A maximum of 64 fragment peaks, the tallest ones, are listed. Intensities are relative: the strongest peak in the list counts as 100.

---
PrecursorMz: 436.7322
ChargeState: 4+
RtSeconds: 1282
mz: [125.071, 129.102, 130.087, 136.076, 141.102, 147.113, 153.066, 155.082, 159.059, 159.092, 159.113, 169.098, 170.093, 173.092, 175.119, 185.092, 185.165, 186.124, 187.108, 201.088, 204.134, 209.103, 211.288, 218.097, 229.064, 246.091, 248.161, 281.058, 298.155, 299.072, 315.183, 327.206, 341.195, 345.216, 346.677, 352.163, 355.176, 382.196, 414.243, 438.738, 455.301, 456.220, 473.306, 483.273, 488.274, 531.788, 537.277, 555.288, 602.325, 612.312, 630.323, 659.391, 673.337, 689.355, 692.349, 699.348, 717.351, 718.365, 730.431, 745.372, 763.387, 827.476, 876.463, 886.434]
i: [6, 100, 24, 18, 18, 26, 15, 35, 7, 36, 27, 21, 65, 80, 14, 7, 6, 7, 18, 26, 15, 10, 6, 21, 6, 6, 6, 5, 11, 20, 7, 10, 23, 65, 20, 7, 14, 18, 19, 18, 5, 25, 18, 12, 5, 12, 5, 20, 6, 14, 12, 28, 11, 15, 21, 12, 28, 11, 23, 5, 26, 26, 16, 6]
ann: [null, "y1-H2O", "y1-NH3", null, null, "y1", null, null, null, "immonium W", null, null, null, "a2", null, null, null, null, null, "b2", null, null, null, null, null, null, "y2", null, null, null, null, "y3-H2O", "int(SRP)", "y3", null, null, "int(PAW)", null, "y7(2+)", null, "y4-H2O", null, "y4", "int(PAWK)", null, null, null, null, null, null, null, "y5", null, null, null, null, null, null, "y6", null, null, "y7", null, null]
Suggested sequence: AETSRPSTSPAWKPTK (confidence 99%)
Mods: none | Chemical formula: C76H122N22O25 | Precursor mass error: +2.6 ppm | Explained intensity: 44% | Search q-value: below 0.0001 | Neutral mass: 1742.900 Da

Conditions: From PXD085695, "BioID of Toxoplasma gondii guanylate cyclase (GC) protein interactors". Derived from Toxoplasma gondii RH. Sample conditions: strain: RH; material: tachyzoites (purified from human foreskin fibroblasts); treatment: biotin 160 µM; time: 18 h; medium: D10 medium on human foreskin fibroblasts; extract: streptavidin pull-down of biotinylated proteins, on-bead trypsin digest. The protein sample was treated with trypsin for digestion. The mass spectrometer was Q Exactive.